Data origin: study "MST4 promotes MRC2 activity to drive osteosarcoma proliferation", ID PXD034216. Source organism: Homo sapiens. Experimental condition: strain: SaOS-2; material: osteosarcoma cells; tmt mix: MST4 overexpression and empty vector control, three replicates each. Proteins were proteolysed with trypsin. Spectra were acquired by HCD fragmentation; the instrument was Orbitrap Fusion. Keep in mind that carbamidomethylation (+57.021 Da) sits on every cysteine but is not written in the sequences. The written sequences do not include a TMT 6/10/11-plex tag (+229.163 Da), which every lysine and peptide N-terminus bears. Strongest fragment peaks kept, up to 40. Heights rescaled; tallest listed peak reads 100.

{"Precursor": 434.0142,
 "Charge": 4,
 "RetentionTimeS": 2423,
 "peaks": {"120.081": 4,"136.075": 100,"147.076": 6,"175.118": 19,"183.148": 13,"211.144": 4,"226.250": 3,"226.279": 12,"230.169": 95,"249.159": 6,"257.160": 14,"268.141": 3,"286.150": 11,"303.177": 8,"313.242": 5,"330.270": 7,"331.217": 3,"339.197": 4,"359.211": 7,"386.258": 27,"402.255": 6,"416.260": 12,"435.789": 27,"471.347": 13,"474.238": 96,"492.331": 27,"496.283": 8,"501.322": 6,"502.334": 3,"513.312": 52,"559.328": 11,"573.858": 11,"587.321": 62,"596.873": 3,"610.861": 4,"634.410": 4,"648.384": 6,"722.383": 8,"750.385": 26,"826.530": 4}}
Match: EDLYLKPIQR
Reliability: 0.99
Other contenders: none in contention
Elemental formula: C74[13C]8H135N17[15N]2O21
Monoisotopic mass: 1732.0289 Da
Share of listed intensity explained: 85%
Backbone bonds with an ion: 9 of 9
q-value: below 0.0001
From protein: Elongation factor 2 (EEF2, P13639)
Protein's organism: Homo sapiens
Order not fixed by the main ion series: none
Assignments:
136.075  immonium Y
474.238  b2
230.169  whole tag
587.321  b3
513.312  y4
435.789  y5++
492.331  y6++
750.385  b4
175.118  y1
257.160  y4++
471.347  LK internal
183.148  PI-CO internal
416.260  y3
286.150  y2-NH3
573.858  y7++
559.328  a3
303.177  y2
496.283  y4-NH3
359.211  b1
634.410  YLK internal
610.861  b6++
211.144  PI internal
331.217  a1